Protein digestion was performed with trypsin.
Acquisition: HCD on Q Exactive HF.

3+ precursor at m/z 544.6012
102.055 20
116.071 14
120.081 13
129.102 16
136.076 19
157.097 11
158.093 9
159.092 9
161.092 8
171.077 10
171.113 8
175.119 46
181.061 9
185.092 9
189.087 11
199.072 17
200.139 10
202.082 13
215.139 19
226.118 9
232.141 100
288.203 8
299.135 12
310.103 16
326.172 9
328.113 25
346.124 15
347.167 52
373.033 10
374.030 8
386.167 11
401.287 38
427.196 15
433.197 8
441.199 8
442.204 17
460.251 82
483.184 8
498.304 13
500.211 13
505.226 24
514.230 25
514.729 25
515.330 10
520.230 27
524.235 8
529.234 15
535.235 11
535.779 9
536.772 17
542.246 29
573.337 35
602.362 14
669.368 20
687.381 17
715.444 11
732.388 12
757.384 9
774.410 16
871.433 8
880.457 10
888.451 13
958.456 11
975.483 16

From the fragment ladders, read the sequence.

A precursor at m/z 544.6012 with charge 3+ means a neutral mass of 1630.782 Da.

y series from the C-terminal end, starting value H2O + H+ (19.018):
y1 175.119: +156.101 = R
y2 232.141: +57.022 = G
y3 347.167: +115.026 = D
y4 460.251: +113.084 = L/I
y5 573.337: +113.086 = L/I
y6 687.381: +114.044 = N
y7 774.410: +87.029 = S
y8 888.451: +114.041 = N
y9 975.483: +87.032 = S
Going from the last y ion to the whole peptide (MH+): 656.31 = a gap, not read here

The steps fix {656.31}SNSNLLDGR, where a mass stands for residues that they leave open. Read L as L or I.

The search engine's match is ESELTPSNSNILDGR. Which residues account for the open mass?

656.31 Da is ESELTP, whose residues add up to 656.302.
Calculated mass 1630.780 Da; observed 1630.782 Da.

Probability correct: 0.99
Fragment matches:
102.055: a1
157.097: internal PS-CO
158.093: y1-NH3
175.119: y1
185.092: internal PS
189.087: a2
199.072: b2-H2O
202.082: internal SN
215.139: internal LT
232.141: y2
299.135: internal PSN
328.113: b3-H2O
346.124: b3
347.167: y3
386.167: internal PSNS
441.199: b4-H2O
460.251: y4
500.211: internal PSNSN
536.772: y10++
542.246: b5-H2O
573.337: y5
669.368: y6-H2O
687.381: y6
757.384: y7-NH3
774.410: y7
871.433: y8-NH3
888.451: y8
958.456: y9-NH3
975.483: y9